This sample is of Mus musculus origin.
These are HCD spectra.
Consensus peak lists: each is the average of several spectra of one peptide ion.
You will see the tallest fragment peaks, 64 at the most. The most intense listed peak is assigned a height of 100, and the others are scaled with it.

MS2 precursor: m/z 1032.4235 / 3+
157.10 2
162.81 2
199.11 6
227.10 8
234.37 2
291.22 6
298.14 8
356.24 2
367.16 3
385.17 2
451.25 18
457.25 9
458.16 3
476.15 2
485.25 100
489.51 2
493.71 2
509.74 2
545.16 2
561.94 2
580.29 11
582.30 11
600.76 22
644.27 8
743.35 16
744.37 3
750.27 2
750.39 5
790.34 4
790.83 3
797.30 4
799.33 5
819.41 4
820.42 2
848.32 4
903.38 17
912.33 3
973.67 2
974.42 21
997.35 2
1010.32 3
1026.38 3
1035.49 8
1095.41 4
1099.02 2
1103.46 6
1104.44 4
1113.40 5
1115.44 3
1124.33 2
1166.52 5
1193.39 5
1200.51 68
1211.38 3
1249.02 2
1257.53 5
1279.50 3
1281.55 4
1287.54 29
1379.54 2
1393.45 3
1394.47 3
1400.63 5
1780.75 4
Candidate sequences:
1) [iTRAQ4plex]-GGPEPPAS[Phospho]SEMDDNSLSPEAC[Carbamidomethyl]YEC[Carbamidomethyl]K[iTRAQ4plex] (confidence 75%)
2) [iTRAQ4plex]-GGPEPPASS[Phospho]EMDDNSLSPEAC[Carbamidomethyl]YEC[Carbamidomethyl]K[iTRAQ4plex] (confidence 25%)
These differ only in where the modification sits.
Protein: Fibrillin-1 (Fbn1, Q61554)
Protein's organism: Mus musculus
What each peak is for the first candidate: 485.25 (b_4), 1200.51 (y_8), 1287.54 (y_9), 600.76 (y_8(2+)), 974.42 (y_6), 451.25 (y_2), 903.38 (y_5), 743.35 (y_4), 580.29 (y_3), 582.30 (b_5), 457.25 (a_4), 227.10 (internal PE), 1035.49 (b_10-H3PO4), 298.14 (internal PEA), 644.27 (y_9(2+)), 291.22 (y_1), 1103.46 (y_7), 199.11 (internal PE-CO), 750.39 (b_7), 1400.63 (y_10), 1166.52 (b_11-H3PO4), 819.41 (b_8-H3PO4), 1281.55 (b_12-H3PO4), 1379.54 (b_12), 385.17 (internal SPEA), 750.27 (internal PEAC[Carbamidomethyl]YE), 476.15 (internal MDDN)